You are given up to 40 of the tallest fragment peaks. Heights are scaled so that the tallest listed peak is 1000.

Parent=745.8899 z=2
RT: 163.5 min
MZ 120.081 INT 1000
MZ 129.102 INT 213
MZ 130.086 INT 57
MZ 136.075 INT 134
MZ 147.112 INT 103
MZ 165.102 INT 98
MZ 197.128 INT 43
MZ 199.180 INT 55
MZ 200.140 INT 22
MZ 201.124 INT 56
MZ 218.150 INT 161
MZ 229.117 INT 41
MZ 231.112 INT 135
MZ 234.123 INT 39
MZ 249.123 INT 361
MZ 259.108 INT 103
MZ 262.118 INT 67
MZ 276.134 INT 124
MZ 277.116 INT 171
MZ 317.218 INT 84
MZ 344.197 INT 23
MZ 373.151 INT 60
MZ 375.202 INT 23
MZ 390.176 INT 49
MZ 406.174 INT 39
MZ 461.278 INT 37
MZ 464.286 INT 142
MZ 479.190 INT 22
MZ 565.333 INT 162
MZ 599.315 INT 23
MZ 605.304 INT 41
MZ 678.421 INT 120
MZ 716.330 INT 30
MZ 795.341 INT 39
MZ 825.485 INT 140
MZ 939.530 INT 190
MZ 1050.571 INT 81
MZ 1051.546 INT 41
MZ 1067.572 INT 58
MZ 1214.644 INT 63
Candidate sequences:
#1 EFFQNFLTFVAK - 99%
Precursor mass error: +3.1 ppm
Matched intensity: 81%
Cleavages seen: 9 of 11
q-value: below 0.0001
Taxon: Saccharomyces cerevisiae
Neutral mass: 1489.765 Da
Peak labels: 120.081 (imm(F)), 249.123 (a2), 129.102 (y1-H2O), 939.530 (y8), 277.116 (b2), 565.333 (y5), 218.150 (y2), 464.286 (y4), 825.485 (y7), 276.134 (int. FQ), 678.421 (y6), 147.112 (y1), 259.108 (b2-H2O), 317.218 (y3), 262.118 (int. NF), 1214.644 (y10), 130.086 (y1-NH3), 201.124 (y2-NH3), 390.176 (int. FQN), 406.174 (b3-H2O), 234.123 (int. NF-CO), 795.341 (b6-H2O), 461.278 (int. LTFV), 375.202 (int. NFL), 599.315 (y10-NH3^2), 200.140 (y2-H2O)

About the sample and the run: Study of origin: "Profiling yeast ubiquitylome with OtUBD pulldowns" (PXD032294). organism=Saccharomyces cerevisiae. The sample: material: whole cell lysate, affinity pulldown eluate; medium: YPD; time: mid-exponential phase. For digestion, trypsin was used. The mass spectrometer used for acquisition was Q Exactive.